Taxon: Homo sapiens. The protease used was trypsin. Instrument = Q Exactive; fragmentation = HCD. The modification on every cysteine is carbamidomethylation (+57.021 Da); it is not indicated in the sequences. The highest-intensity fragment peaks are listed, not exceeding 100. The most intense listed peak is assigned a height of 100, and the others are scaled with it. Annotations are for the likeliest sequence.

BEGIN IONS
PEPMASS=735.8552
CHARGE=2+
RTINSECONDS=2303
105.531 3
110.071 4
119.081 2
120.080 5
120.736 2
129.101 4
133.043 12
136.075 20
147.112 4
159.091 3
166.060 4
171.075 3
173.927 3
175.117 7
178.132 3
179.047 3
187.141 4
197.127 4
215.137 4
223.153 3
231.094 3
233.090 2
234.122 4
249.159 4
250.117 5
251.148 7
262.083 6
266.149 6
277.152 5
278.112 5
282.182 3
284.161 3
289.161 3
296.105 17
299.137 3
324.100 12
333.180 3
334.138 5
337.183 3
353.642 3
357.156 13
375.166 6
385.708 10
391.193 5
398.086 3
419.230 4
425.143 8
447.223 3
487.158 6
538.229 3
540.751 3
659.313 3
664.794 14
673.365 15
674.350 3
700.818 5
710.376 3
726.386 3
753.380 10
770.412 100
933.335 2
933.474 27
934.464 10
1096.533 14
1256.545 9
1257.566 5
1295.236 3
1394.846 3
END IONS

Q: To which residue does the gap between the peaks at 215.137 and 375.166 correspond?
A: The gap is 160.029, which matches cysteine (C) with carbamidomethylation, residue mass 160.031.

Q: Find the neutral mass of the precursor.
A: The value is 1469.696 Da, the product of (m/z − 1.00728) and 2.

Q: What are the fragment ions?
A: 770.412 (y7); 933.474 (y8); 136.075 (immonium Y); 296.105 (int(CY-CO)); 673.365 (y6); 1096.533 (y9); 357.156 (b3-H2O); 133.043 (immonium C(cam)); 324.100 (int(CY)); 753.380 (y7-NH3); 385.708 (y7++); 1256.545 (y10); 425.143 (int(TCY)); 175.117 (y1); 487.158 (int(CYY)); 375.166 (b3); 262.083 (int(TC)); 197.127 (b2-H2O); 215.137 (b2); 187.141 (a2); 337.183 (y6++); 289.161 (y2); 538.229 (b4)

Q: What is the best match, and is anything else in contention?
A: ITCYYPPTSVNR - high

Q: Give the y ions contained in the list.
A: y1, y2, y6, y7, y8, y9 and y10.